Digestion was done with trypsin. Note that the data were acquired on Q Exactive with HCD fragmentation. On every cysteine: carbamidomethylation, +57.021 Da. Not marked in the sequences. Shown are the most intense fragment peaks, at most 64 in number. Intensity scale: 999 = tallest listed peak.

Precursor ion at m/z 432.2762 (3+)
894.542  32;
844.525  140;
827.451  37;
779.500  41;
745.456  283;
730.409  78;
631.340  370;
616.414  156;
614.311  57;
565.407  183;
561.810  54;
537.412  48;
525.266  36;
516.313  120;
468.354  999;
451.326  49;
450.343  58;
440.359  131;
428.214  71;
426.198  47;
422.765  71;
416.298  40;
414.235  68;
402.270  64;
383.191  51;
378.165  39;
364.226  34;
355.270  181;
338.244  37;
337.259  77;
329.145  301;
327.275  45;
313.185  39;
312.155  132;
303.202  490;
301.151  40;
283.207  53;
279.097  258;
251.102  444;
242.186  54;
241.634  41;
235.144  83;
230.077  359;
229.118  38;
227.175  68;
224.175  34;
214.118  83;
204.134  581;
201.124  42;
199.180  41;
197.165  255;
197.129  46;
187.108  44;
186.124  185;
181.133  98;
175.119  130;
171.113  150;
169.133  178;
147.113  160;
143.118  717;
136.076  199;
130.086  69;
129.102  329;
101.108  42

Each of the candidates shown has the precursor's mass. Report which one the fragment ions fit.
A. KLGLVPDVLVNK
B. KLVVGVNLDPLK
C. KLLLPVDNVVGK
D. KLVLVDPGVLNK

C fits best.

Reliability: confident
Fragment ions: 147.113 -> y1, 204.134 -> y2, 303.202 -> y3, 402.270 -> y4, 516.313 -> y5, 631.340 -> y6, 730.409 -> y7, 414.235 -> y8(2+), 242.186 -> b2, 355.270 -> b3, 468.354 -> b4, 565.407 -> b5, 283.207 -> b5(2+), 779.500 -> b7, 129.102 -> y1-H2O, 130.086 -> y1-NH3, 186.124 -> y2-H2O, 187.108 -> y2-NH3, 614.311 -> y6-NH3, 224.175 -> b2-H2O, 337.259 -> b3-H2O, 338.244 -> b3-NH3, 169.133 -> b3-H2O(2+), 450.343 -> b4-H2O, 451.326 -> b4-NH3, 101.108 -> a1, 327.275 -> a3, 440.359 -> a4, 537.412 -> a5, 197.129 -> PV internal, 199.180 -> LL-CO internal, 214.118 -> NV internal, 227.175 -> LL internal, 230.077 -> DN internal, 312.155 -> PVD internal, 313.185 -> NVV internal, 329.145 -> VDN internal, 426.198 -> PVDN internal, 428.214 -> VDNV internal, 525.266 -> PVDNV internal